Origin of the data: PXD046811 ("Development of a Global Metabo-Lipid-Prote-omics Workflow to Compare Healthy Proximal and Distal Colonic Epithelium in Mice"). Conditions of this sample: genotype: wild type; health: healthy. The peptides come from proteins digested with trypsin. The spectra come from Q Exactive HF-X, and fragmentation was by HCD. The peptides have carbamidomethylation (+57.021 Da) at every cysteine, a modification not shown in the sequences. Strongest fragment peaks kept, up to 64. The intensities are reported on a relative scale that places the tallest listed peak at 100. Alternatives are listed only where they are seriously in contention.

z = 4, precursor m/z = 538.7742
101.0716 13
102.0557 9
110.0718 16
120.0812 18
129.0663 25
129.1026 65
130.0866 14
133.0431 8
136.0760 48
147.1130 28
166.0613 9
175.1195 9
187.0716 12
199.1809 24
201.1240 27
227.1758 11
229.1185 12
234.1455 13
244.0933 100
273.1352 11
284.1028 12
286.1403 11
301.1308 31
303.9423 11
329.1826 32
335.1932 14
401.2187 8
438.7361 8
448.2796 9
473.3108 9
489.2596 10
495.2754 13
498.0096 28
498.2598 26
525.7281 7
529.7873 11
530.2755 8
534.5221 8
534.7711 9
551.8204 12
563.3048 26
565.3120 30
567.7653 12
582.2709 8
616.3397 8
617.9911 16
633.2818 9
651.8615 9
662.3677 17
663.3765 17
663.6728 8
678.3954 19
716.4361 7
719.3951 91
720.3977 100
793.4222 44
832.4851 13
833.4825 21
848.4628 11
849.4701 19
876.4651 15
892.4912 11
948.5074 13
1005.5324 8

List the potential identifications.
YHYKEEAEIICDKVQVK, probability 99%

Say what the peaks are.
101.0716 [imm. Q] | 102.0557 [imm. E] | 110.0718 [imm. H] | 129.1026 [y1-H2O] | 130.0866 [y1-NH3] | 133.0431 [imm. C(cam)] | 136.0760 [imm. Y] | 147.1130 [y1] | 273.1352 [a2] | 301.1308 [b2] | 438.7361 [y7(2+)] | 473.3108 [y4] | 495.2754 [y8(2+)] | 498.0096 [y16(4+)] | 498.2598 [y16(4+) iso1] | 525.7281 [b8(2+)] | 534.5221 [precursor-NH3(4+)] | 534.7711 [precursor-NH3(4+) iso1] | 551.8204 [y9(2+)] | 582.2709 [b9(2+)] | 616.3397 [y10(2+)] | 617.9911 [y15(3+)] | 651.8615 [y11(2+)] | 663.6728 [y16(3+)] | 716.4361 [y6] | 876.4651 [y7]
Probable second peptide in the scan: AGDLGVDLTSK (2+), giving 129.0663 [b2] | 234.1455 [y2] | 244.0933 [b3] | 335.1932 [y3] | 448.2796 [y4] | 563.3048 [y5] | 719.3951 [y7] | 832.4851 [y8]